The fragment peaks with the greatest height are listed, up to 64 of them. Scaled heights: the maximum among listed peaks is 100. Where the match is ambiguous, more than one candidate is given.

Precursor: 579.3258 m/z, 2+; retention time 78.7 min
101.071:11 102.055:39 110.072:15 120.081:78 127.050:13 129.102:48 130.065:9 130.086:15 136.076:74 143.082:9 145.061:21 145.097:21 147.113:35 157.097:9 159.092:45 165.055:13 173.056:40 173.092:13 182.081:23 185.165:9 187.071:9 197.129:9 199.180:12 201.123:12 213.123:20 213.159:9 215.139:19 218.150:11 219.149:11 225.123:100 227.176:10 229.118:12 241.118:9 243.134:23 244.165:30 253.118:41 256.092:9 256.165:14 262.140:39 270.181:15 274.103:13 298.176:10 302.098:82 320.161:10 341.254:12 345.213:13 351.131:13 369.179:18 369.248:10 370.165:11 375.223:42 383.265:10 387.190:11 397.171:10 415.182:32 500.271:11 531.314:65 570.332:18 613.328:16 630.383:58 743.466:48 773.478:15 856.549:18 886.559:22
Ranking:
1. N(+0.98)GELLVGVLDK	98%
Molecular formula: C51H88N12O18; Calculated mass: 1156.6340 Da; Source protein: DNA-directed RNA polymerase I subunit RPA1 (RpI1, P91875); Taxon: Drosophila melanogaster; Measured neutral mass: 1156.637 Da
What each peak is: 102.055 is immonium E | 129.102 is y1-H2O | 130.086 is y1-NH3 | 145.061 is a2 | 147.113 is y1 | 173.056 is b2 | 256.165 is internal-VGV | 262.140 is y2 | 270.181 is internal-LVG | 274.103 is a3 | 302.098 is b3 | 369.248 is internal-LVGV | 375.223 is y3 | 383.265 is internal-LLVG | 387.190 is a4 | 397.171 is b4-H2O | 415.182 is b4 | 531.314 is y5 | 630.383 is y6 | 743.466 is y7 | 856.549 is y8

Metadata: Sample origin: Drosophila melanogaster. Protease used: trypsin. Spectra were acquired by HCD fragmentation; the instrument was Q Exactive.